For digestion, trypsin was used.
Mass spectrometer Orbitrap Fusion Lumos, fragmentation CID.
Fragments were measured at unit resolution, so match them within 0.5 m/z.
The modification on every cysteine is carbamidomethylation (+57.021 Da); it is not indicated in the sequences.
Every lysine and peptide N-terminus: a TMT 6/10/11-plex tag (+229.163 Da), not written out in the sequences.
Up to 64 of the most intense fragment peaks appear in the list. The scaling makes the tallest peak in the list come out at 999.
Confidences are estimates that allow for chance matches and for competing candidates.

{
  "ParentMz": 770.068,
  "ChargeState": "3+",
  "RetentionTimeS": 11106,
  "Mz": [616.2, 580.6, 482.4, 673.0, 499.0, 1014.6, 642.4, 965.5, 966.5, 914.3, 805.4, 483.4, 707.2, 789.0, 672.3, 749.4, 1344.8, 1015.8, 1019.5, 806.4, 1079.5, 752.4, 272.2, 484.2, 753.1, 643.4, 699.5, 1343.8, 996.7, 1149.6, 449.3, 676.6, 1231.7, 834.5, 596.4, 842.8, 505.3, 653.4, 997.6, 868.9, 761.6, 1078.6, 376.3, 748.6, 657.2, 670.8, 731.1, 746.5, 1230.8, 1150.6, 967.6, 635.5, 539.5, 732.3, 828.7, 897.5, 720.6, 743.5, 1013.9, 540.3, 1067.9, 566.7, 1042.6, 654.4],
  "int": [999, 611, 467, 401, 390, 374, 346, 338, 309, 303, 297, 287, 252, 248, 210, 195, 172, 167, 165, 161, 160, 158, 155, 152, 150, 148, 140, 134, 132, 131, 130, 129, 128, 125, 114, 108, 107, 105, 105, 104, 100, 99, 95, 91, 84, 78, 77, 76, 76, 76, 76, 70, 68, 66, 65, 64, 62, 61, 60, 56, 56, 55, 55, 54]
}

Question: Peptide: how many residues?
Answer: Its length is 18 residues.

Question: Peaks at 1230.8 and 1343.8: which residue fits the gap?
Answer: Here the gap is 113.0, a match for leucine or isoleucine (L/I) with its residue mass of 113.1.

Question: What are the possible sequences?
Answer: GPVLGPM(ox)VYAICYCPLPR
Conf.: 0.99

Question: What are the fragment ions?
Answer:
616.2	b10²⁺
580.6	b9²⁺
482.4	y4
499.0	b8²⁺
642.4	y5
965.5	y7
914.3	b14²⁺
805.4	y6
672.3	b11²⁺
806.4	y6 iso1
752.4	b12²⁺
272.2	y2
643.4	y5 iso1
1343.8	b11
996.7	b8
1149.6	y9
449.3	b7²⁺
596.4	b4
653.4	b5
997.6	b8 iso1
1078.6	y8
657.2	y10²⁺
1230.8	b10
1150.6	y9 iso1
635.5	b5-H2O
828.7	y13²⁺
897.5	b7
743.5	b12-H2O²⁺
654.4	b5 iso1